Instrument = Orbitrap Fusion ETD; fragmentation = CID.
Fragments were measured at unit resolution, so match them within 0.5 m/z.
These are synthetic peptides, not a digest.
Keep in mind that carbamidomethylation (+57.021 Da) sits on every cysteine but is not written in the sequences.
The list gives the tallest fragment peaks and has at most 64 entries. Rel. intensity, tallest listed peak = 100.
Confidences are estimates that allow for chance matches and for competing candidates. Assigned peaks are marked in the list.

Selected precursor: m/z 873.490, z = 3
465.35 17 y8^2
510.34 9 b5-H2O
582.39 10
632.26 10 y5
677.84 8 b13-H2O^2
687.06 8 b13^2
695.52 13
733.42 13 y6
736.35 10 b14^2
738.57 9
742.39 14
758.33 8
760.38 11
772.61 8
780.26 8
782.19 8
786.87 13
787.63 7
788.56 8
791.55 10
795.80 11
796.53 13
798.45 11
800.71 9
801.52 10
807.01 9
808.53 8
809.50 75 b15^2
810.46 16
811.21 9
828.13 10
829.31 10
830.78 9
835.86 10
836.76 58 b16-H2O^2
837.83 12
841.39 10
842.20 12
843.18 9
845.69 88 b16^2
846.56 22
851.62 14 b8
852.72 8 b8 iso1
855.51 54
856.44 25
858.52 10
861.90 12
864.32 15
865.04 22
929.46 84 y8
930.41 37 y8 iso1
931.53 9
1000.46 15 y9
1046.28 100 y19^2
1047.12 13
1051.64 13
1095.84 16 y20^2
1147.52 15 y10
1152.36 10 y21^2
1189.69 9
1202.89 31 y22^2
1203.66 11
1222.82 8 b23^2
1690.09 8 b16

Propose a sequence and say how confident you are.
TLTLVPLLGVHEVVFAPVTEEQAR
Chance of being right: 99%